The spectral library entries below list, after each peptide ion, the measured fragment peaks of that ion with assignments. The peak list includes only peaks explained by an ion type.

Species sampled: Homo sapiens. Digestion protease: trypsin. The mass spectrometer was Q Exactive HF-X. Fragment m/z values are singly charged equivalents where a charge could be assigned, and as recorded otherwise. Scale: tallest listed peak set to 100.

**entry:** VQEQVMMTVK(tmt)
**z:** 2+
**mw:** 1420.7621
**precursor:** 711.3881
No.	mass	INTENSITY	assignment
1	1194.64	11.4	y(8)
2	1065.60	8.1	y(7)
3	937.54	36.5	y(6)
4	838.47	95.9	y(5)
5	820.46	6.0	y(5)-18
6	707.43	68.9	y(4)
7	576.39	80.2	y(3)
8	485.24	19.1	b(4)
9	475.34	51.1	y(2)
10	468.21	15.5	b(4)-17
11	467.22	6.1	b(4)-18
12	386.17	21.4	internal QEQ
13	376.28	96.5	y(1)
14	368.16	9.7	internal QEQ-18
15	359.17	5.8	internal QVM
16	357.18	47.9	b(3)
17	340.15	7.9	b(3)-17
18	339.17	24.4	b(3)-18
19	258.11	55.0	internal QE
20	240.10	30.2	internal QE-18
21	231.12	6.5	internal VM
22	230.17	44.3	intact tag
23	230.11	6.1	internal QE-28
24	228.13	100.0	b(2)
25	211.11	32.2	b(2)-17
26	200.14	14.1	a(2)
27	101.07	12.5	Q immonium
Match confidence: 99%